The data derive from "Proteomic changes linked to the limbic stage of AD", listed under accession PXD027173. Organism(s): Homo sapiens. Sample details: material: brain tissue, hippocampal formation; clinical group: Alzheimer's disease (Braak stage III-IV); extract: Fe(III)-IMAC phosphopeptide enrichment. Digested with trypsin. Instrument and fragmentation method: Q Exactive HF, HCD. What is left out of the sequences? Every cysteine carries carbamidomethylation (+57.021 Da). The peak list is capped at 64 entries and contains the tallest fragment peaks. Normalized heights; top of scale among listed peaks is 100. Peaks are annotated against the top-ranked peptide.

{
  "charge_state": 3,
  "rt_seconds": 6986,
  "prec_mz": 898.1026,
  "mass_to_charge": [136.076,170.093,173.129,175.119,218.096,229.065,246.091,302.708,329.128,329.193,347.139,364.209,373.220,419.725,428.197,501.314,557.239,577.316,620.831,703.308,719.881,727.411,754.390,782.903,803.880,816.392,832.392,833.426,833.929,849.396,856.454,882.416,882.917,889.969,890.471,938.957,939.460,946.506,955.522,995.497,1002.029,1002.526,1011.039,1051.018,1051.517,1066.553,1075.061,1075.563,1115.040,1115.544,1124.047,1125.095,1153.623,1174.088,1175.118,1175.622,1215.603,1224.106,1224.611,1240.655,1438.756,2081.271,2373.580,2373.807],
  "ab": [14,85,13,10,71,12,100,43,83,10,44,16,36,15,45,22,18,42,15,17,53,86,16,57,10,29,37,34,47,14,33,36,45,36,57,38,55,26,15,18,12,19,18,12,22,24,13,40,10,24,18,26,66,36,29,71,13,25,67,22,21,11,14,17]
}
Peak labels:
175.12 → y1+ +R
373.22 → y3+ +PT
501.31 → y4+ +K
727.41 → y6+ +PE
364.21 → y6++
856.45 → y7+ +E
955.52 → y8+ +V
1153.62 → y10+ +PT
577.32 → y10++
1240.66 → y11+ +S
620.83 → y11++
1438.76 → y13+ +PT
719.88 → y13++
882.42 → y16++ +TGS[+79.9663]
938.96 → y17++ +L
995.50 → y18++ +L
1124.05 → y20++ +EQ
1224.11 → y22++ +TV
246.09 → b2+ +NM
347.14 → b3+ +T
703.31 → b6+ +VEQ
816.39 → b7+ +L
419.73 → y7-H2O++
754.39 → y14-H3PO4++
782.90 → y15-H3PO4++
833.43 → y16-H3PO4++
889.97 → y17-H3PO4++
946.51 → y18-H3PO4++
1051.02 → y19-NH3++
1075.06 → y20-H3PO4++
1115.04 → y20-H2O++
1115.54 → y20-NH3++
1175.12 → y22-H3PO4++
1215.60 → y22-NH3++
229.07 → b2-NH3+
329.13 → b3-H2O+
428.20 → b4-H2O+
557.24 → b5-H2O+
218.10 → a2+
833.93 → y16-H3PO4++ iso1
882.92 → y16++ iso1
890.47 → y17-H3PO4++ iso1
939.46 → y17++ iso1
1051.52 → y19-NH3++ iso1
1175.62 → y22-H3PO4++ iso1
1224.61 → y22++ iso1
Possible sequences:
1. NMTVEQLLTGS[+79.9663]PTSPTVEPEKPTR [0.98]
Modified residues: phosphorylation on S11
Formula: C111H187N30O43PS
Calculated monoisotopic mass: 2691.2827 Da
Precursor error: +1.2 ppm
Backbone bonds with an ion: 15 of 23
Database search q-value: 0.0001
From protein: (E3-independent) E2 ubiquitin-conjugating enzyme (UBE2O, Q9C0C9)
Order taken from the database: N1-M2, E5-Q6, T9-S11, P12-T13, P15-T16, P19-E20, P22-T23